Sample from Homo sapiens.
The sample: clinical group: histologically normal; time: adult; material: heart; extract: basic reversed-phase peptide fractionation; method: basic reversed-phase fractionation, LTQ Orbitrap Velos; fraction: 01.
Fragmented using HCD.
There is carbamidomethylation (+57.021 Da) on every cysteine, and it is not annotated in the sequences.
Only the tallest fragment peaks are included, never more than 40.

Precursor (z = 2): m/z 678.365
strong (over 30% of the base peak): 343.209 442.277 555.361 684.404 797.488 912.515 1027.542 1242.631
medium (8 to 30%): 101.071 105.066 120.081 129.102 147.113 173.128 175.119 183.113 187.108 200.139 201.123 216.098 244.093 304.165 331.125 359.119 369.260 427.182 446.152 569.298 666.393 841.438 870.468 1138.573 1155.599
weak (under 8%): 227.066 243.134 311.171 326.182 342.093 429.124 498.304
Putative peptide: LSQDDLEIVRPA, confident, 99%
Modified residues: none | Formula: C58H98N16O21 | Monoisotopic mass: 1354.7092 Da | Bond coverage: 10 of 11 | Protein match: Titin (TTN, Q8WZ42) | Location: 32983-32994 | Measured neutral mass: 1354.715 Da
Peak assignments: 101.071 -> Q immonium | 173.128 -> a2 | 183.113 -> b2-H2O | 187.108 -> y2 | 201.123 -> b2 | 216.098 -> int(SQ) | 243.134 -> int(LE) | 244.093 -> int(QD) | 311.171 -> b3-H2O | 326.182 -> y3-NH3 | 331.125 -> int(SQD) | 343.209 -> y3 | 359.119 -> int(QDD) | 369.260 -> int(IVR) | 427.182 -> b4-NH3 | 442.277 -> y4 | 446.152 -> int(SQDD) | 498.304 -> int(EIVR) | 555.361 -> y5 | 569.298 -> y10-H2O++ | 666.393 -> y6-H2O | 684.404 -> y6 | 797.488 -> y7 | 912.515 -> y8 | 1027.542 -> y9 | 1138.573 -> y10-NH3 | 1155.599 -> y10 | 1242.631 -> y11